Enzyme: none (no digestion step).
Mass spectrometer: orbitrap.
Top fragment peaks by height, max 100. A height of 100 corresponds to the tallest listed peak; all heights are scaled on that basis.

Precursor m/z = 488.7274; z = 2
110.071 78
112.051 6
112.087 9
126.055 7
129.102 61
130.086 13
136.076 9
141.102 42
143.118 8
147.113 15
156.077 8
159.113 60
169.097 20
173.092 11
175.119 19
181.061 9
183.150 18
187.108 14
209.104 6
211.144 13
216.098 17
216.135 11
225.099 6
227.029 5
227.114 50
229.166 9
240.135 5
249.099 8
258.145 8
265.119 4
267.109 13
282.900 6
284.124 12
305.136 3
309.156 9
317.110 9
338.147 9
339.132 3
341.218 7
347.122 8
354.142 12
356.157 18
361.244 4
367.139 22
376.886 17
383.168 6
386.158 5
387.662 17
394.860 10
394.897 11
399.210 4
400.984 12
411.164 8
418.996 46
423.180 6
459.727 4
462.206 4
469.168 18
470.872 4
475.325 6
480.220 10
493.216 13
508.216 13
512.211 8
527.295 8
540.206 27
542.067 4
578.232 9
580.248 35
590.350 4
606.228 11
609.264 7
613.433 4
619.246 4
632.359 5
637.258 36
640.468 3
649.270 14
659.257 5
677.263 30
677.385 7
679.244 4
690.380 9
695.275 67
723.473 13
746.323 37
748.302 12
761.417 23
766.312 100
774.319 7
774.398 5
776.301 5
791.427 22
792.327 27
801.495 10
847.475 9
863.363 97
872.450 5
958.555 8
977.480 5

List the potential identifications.
- LPADSHEHA [high, 99%]

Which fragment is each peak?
[(110.071, "immonium H"), (183.150, "a2"), (209.104, "y2-H2O"), (211.144, "b2"), (227.114, "y2"), (284.124, "PAD internal"), (338.147, "y3-H2O"), (339.132, "y6-H2O²⁺"), (354.142, "SHE internal"), (356.157, "y3"), (411.164, "ADSH internal"), (423.180, "y8-H2O²⁺"), (469.168, "DSHE internal"), (493.216, "y4"), (508.216, "PADSH internal"), (580.248, "y5"), (637.258, "PADSHE internal"), (677.263, "y6-H2O"), (695.275, "y6"), (748.302, "y7-H2O"), (766.312, "y7"), (863.363, "y8")]

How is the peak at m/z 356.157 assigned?
At m/z 356.157: y3, corresponding to the last 3 residues (EHA), charge 1+.

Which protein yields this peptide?
Patatin-like phospholipase domain-containing protein 2 (PNPLA2, Q96AD5), residues 102 to 110.

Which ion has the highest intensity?
Identity of m/z 766.312: y7 - the last 7 residues (ADSHEHA), charge 1+.